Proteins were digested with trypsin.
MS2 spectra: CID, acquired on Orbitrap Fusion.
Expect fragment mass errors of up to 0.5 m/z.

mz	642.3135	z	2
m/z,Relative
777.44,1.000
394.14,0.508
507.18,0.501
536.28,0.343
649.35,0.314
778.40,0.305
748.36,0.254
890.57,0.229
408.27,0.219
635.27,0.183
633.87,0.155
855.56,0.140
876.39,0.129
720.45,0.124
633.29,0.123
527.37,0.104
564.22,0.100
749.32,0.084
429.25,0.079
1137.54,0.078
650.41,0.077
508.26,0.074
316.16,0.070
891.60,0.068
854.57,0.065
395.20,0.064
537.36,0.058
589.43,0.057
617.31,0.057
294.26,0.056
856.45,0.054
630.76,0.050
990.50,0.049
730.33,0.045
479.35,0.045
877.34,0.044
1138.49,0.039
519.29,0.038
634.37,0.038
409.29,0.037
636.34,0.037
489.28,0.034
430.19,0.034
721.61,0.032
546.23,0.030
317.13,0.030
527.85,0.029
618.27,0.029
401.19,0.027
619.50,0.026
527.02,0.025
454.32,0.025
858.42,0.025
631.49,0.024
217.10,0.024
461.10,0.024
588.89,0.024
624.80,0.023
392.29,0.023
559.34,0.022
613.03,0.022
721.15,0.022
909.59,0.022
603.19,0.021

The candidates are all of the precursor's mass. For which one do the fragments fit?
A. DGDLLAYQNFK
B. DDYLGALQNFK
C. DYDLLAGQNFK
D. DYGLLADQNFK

B
b and y ions matched in the spectrum: 8 for A, 16 for B, 11 for C and 8 for D.

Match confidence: almost certain
Peak annotations: 294.26 = y2 | 394.14 = b3 | 395.20 = b3 isotope | 408.27 = y3 | 409.29 = y3 isotope | 489.28 = b4-H2O | 507.18 = b4 | 508.26 = b4 isotope | 519.29 = y4-NH3 | 527.37 = y9++ | 536.28 = y4 | 537.36 = y4 isotope | 546.23 = b5-H2O | 564.22 = b5 | 617.31 = b6-H2O | 618.27 = b6-H2O isotope | 633.29 = prec-H2O++ | 635.27 = b6 | 636.34 = b6 isotope | 649.35 = y5 | 650.41 = y5 isotope | 720.45 = y6 | 730.33 = b7-H2O | 748.36 = b7 | 749.32 = b7 isotope | 777.44 = y7 | 778.40 = y7 isotope | 858.42 = b8-H2O | 876.39 = b8 | 877.34 = b8 isotope | 890.57 = y8 | 891.60 = y8 isotope | 990.50 = b9 | 1137.54 = b10 | 1138.49 = b10 isotope